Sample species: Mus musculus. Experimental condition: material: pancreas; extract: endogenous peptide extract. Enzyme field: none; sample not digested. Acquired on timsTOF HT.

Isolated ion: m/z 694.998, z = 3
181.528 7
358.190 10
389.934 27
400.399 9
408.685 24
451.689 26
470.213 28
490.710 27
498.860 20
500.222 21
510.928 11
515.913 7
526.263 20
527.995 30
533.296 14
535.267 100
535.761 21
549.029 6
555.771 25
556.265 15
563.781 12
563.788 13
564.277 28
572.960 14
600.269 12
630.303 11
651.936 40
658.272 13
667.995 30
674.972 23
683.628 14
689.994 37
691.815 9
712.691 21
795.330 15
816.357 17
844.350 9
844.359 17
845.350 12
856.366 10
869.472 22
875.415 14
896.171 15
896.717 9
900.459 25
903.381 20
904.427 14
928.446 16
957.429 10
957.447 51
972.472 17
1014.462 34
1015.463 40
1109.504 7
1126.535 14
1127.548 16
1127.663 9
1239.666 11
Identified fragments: y5 = 533.30 | y8 = 875.42 | y9 = 972.47 | y10 2+ = 535.27 | y11 = 1126.54 | y11 2+ = 563.78 | b6 = 658.27 | b7 = 844.36 | b8 = 957.45 | b9 = 1014.46 | b10 2+ = 556.27 | b17 2+ = 904.43 | y6-NH3 = 630.30 | y10-H2O 2+ = 526.26 | y11-NH3 = 1109.50 | b8-H2O 2+ = 470.21 | b9 M+1 = 1015.46 | y11 M+1 = 1127.55
Putative IDs:
#1 GKDQNDWIGPPNNNGVTKE, 90%
Formula: C88H135N27O32; Backbone bonds with an ion: 8 of 18; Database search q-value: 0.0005; Order taken from the database: G1-D6, G15-T17, K18-E19